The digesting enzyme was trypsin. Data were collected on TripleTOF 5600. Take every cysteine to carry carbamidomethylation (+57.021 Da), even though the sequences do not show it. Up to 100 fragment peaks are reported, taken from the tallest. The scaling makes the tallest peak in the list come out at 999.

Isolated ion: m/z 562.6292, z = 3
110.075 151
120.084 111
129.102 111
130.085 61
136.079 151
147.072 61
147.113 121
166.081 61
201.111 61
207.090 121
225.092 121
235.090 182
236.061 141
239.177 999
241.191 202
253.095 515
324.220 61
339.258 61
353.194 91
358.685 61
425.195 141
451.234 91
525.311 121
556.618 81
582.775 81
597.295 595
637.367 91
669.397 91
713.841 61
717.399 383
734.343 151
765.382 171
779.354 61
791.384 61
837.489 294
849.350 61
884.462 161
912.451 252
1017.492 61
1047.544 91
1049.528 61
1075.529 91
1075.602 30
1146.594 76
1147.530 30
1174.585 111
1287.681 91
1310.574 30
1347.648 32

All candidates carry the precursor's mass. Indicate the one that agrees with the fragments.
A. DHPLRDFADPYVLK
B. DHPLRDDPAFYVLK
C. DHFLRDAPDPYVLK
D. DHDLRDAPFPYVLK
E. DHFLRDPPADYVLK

Best fit: B
Counting the matched b and y ions gives 6 for A, 10 for B, 5 for C, 5 for D and 7 for E.

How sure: 0.99
Assignments: y1-H2O+ = 129.102; y1-NH3+ = 130.085; y1+ = 147.113; b2+ = 253.095; b7++ = 425.195; p-H2O+++ = 556.618; b10++ = 582.775; y5+ = 669.397; b12++ = 713.841; y12++ = 717.399; b6+ = 734.343; y7+ = 837.489; b9+ = 1017.492; y9-H2O+ = 1049.528; b10-NH3+ = 1147.530; b11-NH3+ = 1310.574